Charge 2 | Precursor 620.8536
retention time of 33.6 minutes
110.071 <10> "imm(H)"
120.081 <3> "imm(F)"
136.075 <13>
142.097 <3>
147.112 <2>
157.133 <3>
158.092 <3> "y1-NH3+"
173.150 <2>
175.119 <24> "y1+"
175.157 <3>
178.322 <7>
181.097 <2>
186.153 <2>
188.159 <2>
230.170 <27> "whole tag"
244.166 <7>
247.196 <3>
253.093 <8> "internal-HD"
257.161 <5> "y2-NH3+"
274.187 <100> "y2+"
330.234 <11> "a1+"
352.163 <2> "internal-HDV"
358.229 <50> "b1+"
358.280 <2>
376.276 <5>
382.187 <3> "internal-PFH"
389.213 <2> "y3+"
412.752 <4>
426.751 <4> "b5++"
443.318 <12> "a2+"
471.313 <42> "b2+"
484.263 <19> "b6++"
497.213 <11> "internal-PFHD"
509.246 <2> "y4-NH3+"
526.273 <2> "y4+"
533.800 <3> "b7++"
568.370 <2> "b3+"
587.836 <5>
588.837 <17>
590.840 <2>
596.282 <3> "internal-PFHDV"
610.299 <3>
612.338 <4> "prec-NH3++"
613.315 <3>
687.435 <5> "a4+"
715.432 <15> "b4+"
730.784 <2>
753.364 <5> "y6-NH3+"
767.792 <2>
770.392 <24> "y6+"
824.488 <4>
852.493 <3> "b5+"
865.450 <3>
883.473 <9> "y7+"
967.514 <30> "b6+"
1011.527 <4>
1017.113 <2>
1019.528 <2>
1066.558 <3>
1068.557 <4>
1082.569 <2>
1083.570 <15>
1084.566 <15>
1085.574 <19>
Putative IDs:
* [TMT6plex]-QIPFHDVR [firm]
PTMs: a TMT 6/10/11-plex tag on the N-terminus
Formula: C54[13C]4H90N15[15N]O14
Error: -0.0 ppm
Intensity explained: 73%
Cleavages seen: 7 of 7
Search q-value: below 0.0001
Protein match: Fragile X messenger ribonucleoprotein 1 (FMR1, Q06787)
Taxon: Homo sapiens
Neutral mass: 1239.693 Da

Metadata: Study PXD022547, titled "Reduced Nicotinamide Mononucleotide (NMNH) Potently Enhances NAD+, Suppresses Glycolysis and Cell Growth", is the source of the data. Derived from Homo sapiens. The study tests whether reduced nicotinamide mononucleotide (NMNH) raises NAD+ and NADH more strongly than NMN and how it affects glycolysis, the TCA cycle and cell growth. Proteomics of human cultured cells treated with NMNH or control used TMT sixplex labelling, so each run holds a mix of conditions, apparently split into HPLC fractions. Sample conditions: material: cultured cells. Digestion enzyme: trypsin. These are HCD spectra acquired on Orbitrap Fusion Lumos.